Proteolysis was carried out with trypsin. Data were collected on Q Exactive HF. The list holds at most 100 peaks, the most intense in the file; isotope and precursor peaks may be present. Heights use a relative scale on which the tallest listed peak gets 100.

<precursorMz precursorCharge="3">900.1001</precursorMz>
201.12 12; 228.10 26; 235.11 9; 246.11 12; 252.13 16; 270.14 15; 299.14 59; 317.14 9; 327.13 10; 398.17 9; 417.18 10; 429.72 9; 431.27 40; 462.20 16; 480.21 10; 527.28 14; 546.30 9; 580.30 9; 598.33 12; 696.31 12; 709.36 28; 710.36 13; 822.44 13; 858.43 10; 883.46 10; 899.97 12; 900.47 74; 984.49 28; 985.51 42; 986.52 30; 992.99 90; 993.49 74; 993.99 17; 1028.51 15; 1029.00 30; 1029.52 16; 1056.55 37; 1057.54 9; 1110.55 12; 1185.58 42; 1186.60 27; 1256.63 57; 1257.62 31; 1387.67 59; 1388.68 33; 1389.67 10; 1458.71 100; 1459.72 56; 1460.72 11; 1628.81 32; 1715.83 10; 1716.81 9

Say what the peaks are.
y3 +QKR 431.27, y4 +D 546.30, y5 +Y 709.36, y6 +L 822.44, y7 +Y 985.51, y8 +A 1056.55, y9 +E 1185.58, y10 +A 1256.63, y11 +M 1387.67, y12 +A 1458.71, y14 +GI 1628.81, y15 +S 1715.83, y15++ 858.43, y18++ +PAT 992.99, y19++ +A 1028.51, b3 +TGS 246.11, b4 +A 317.14, b5 +Y 480.21, y18-NH3++ 984.49, b3-H2O 228.10, b4-H2O 299.14, b5-H2O 462.20, b7-H2O 696.31, AY internal 235.11, PAT-H2O internal 252.13, PAT internal 270.14, YY internal 327.13, AYY internal 398.17, PATSGI internal 527.28, y5 iso1 710.36, y7 iso1 986.52, y18++ iso1 993.49, y18++ iso2 993.99, y8 iso1 1057.54, y11 iso1 1388.68, y12 iso1 1459.72, y12 iso2 1460.72

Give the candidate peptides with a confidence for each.
TGSAYYAPATSGIAMAEAYLYDQKR (0.99)